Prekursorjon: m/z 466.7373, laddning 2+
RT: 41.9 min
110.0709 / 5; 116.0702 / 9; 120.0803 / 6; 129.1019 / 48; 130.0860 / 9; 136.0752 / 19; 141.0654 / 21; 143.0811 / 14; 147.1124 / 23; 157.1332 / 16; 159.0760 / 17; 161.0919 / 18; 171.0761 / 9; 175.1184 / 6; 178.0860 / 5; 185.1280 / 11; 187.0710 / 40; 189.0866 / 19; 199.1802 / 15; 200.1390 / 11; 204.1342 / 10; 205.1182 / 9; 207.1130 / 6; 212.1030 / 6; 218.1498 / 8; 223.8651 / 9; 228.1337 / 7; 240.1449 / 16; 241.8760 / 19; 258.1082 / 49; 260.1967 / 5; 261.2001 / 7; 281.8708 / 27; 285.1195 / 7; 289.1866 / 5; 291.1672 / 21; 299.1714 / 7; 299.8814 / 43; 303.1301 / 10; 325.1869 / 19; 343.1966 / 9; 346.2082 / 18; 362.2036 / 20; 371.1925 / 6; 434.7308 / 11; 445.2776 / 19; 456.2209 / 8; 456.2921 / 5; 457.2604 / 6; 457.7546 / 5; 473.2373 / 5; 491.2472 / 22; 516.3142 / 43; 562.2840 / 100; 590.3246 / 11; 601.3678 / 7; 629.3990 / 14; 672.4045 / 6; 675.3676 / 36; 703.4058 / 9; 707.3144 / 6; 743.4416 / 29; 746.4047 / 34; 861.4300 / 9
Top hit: ADALAEASGK
Match confidence: 0.99
Other possibilities: nothing close
Mods: none; Chemical formula: C38H65N11O16; Theoretical neutral mass: 931.4611 Da; Precursor error: -1.1 ppm; Bond coverage: 9 of 9; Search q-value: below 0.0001
Peak labels:
110.0709 / 5 <unknown>; 116.0702 / 9 <unknown>; 120.0803 / 6 <unknown>; 129.1019 / 48 <y1-H2O>; 130.0860 / 9 <y1-NH3>; 136.0752 / 19 <unknown>; 141.0654 / 21 <unknown>; 143.0811 / 14 <unknown>; 147.1124 / 23 <y1>; 157.1332 / 16 <unknown>; 159.0760 / 17 <a2>; 161.0919 / 18 <unknown>; 171.0761 / 9 <unknown>; 175.1184 / 6 <unknown>; 178.0860 / 5 <unknown>; 185.1280 / 11 <unknown>; 187.0710 / 40 <b2>; 189.0866 / 19 <unknown>; 199.1802 / 15 <unknown>; 200.1390 / 11 <unknown>; 204.1342 / 10 <y2>; 205.1182 / 9 <unknown>; 207.1130 / 6 <unknown>; 212.1030 / 6 <unknown>; 218.1498 / 8 <unknown>; 223.8651 / 9 <unknown>; 228.1337 / 7 <unknown>; 240.1449 / 16 <unknown>; 241.8760 / 19 <unknown>; 258.1082 / 49 <b3>; 260.1967 / 5 <unknown>; 261.2001 / 7 <unknown>; 281.8708 / 27 <unknown>; 285.1195 / 7 <unknown>; 289.1866 / 5 <unknown>; 291.1672 / 21 <y3>; 299.1714 / 7 <unknown>; 299.8814 / 43 <unknown>; 303.1301 / 10 <unknown>; 325.1869 / 19 <unknown>; 343.1966 / 9 <a4>; 346.2082 / 18 <unknown>; 362.2036 / 20 <y4>; 371.1925 / 6 <b4>; 434.7308 / 11 <unknown>; 445.2776 / 19 <unknown>; 456.2209 / 8 <unknown>; 456.2921 / 5 <unknown>; 457.2604 / 6 <unknown>; 457.7546 / 5 <unknown>; 473.2373 / 5 <y5-H2O>; 491.2472 / 22 <y5>; 516.3142 / 43 <unknown>; 562.2840 / 100 <y6>; 590.3246 / 11 <unknown>; 601.3678 / 7 <unknown>; 629.3990 / 14 <unknown>; 672.4045 / 6 <unknown>; 675.3676 / 36 <y7>; 703.4058 / 9 <unknown>; 707.3144 / 6 <unknown>; 743.4416 / 29 <unknown>; 746.4047 / 34 <y8>; 861.4300 / 9 <y9>

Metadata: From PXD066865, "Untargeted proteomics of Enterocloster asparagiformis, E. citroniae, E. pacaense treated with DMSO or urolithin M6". Sample conditions: material: cell lysate; treatment: vehicle (DMSO); time: 4 h. Proteolysis was carried out with trypsin. For these measurements the instrument was Orbitrap Fusion.